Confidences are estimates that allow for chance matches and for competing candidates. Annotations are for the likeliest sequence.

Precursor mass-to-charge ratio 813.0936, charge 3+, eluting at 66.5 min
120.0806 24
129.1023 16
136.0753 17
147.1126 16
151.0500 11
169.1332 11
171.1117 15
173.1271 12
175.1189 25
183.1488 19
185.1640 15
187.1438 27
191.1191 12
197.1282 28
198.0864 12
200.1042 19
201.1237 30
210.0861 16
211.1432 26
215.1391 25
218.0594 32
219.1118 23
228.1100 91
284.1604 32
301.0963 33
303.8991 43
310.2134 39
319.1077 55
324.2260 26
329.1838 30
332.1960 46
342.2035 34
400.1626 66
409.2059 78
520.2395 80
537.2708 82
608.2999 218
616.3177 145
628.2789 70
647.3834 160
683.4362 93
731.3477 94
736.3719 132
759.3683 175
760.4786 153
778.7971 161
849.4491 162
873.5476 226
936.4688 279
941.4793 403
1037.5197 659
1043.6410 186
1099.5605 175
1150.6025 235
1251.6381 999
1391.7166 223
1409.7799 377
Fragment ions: 147.11 = y1 | 409.21 = y3 | 537.27 = y4 | 608.30 = y5 | 736.37 = y6 | 849.45 = y7 | 936.47 = y8 | 1037.52 = y9 | 1150.60 = y10 | 1251.64 = y11 | 218.06 = b2 | 319.11 = b3 | 759.37 = b7 | 129.10 = y1-H2O | 520.24 = y4-NH3 | 301.10 = b3-H2O | 400.16 = b4-H2O | 628.28 = b6-H2O | 173.13 = internal TV-CO | 187.14 = internal TI-CO | 197.13 = internal TI-H2O | 200.10 = internal QA | 201.12 = internal TV | 215.14 = internal TI | 329.18 = internal INT | 342.20 = internal LDI | 120.08 = imm F
Match: GC(cam)TVLDIINTVTITSIQAQFDK (very strong, 99%)
Modified residues: carbamidomethylation on C2 | Chemical formula: C106H177N27O36S | Calculated mass: 2436.2570 Da | Precursor mass error: +0.8 ppm | Observed mass: 2436.259 Da

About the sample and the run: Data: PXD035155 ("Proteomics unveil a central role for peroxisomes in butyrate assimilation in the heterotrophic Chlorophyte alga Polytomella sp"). Organism of origin: Polytomella sp. SAG 198.80. Sample details: strain: SAG 198.80; material: cells; medium: HAP medium with acetate (1 gC/L); time: exponential growth phase. Enzyme: trypsin. Instrument = Q Exactive HF.